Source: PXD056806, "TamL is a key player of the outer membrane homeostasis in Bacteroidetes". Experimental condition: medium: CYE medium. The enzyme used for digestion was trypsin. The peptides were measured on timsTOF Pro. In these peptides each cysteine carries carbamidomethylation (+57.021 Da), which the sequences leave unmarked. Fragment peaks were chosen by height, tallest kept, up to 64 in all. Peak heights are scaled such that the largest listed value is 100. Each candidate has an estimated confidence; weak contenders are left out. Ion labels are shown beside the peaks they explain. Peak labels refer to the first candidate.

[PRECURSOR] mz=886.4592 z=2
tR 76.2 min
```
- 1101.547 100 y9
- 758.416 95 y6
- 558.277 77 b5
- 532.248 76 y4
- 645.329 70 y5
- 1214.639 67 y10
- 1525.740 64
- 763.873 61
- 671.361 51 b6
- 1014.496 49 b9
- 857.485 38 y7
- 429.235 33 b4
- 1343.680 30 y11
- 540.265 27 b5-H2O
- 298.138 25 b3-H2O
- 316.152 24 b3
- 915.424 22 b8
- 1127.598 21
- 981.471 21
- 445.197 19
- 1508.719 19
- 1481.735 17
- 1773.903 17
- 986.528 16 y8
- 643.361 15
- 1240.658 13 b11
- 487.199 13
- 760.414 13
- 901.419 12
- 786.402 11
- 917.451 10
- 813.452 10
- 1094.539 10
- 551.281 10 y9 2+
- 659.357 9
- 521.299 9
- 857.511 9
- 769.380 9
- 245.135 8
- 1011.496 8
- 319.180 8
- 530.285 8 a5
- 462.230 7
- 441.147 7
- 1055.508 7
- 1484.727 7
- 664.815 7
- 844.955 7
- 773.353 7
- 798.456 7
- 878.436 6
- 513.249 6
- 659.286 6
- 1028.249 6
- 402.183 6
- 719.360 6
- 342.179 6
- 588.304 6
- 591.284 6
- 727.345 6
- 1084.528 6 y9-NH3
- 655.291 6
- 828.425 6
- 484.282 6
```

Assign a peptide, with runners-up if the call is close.
DSIIEIDEVIINENR (0.99)

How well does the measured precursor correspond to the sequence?
Since the calculated m/z is 886.4573, the error works out to +2.2 ppm.

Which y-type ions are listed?
y4, y5, y6, y7, y8, y9, y10 and y11.